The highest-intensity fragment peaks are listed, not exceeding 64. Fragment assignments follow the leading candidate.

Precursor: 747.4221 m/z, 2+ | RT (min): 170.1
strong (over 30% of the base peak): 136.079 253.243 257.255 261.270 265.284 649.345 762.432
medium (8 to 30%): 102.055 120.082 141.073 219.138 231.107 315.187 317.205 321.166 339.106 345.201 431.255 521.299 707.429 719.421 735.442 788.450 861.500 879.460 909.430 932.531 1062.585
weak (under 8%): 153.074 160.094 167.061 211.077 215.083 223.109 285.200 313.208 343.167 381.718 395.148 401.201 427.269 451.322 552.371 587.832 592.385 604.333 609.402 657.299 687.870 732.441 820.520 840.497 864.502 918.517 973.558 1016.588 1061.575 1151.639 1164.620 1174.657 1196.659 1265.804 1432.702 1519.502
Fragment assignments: [(649.345, "b4"), (762.432, "b5 +L"), (861.500, "b6 +V"), (932.531, "b7 +A"), (1061.575, "b8 +E"), (1174.657, "b9 +L"), (102.055, "Imm-E")]
Interpretation: (tmtpro)-GASELVAELSTL
Confidence: very strong, 98%
Runners-up: n/a
Mods: a TMTpro tag on the N-terminus
Elemental formula: C59[13C]7H113N13[15N]2O23
Bonds covered: 6 of 11
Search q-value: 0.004
Observed mass: 1492.830 Da
Stretches of unproven order: G1-E4, S10-L12

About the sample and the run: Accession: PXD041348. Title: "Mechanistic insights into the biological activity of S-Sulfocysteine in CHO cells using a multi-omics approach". The origin of the sample is Cricetulus griseus. The sample: run type: fraction series; strain: CHO-K1 GS; material: cells; extract: tryptic peptides, high pH reversed-phase fraction; fraction: fraction 2. The protein sample was treated with trypsin for digestion. The mass spectrometer used for acquisition was timsTOF Pro.